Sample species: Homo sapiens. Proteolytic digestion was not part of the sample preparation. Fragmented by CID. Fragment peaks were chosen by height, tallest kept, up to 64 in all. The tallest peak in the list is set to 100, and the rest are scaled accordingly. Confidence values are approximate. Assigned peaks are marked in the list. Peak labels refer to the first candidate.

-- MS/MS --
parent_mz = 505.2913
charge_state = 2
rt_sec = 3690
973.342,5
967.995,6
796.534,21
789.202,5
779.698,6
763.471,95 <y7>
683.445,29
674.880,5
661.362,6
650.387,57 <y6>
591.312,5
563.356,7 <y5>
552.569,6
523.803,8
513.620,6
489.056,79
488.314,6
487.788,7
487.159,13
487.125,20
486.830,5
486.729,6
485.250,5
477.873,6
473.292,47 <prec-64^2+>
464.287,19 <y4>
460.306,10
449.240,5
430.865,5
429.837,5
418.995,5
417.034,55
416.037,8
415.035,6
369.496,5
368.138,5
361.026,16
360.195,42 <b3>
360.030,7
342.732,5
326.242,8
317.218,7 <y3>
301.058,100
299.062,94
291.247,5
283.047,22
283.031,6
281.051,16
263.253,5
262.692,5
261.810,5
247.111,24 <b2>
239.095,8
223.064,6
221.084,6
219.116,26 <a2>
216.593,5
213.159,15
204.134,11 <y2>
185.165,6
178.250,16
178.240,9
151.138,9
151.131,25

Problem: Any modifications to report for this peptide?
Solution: Yes, as follows: oxidation on M1.

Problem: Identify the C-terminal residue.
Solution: Residue: lysine (K).

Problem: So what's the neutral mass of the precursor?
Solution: The m/z less the proton mass (1.00728), all multiplied by 2, is 1008.568 Da.

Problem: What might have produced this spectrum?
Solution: {"M[Oxidation]VLSVFIGK": "99%"}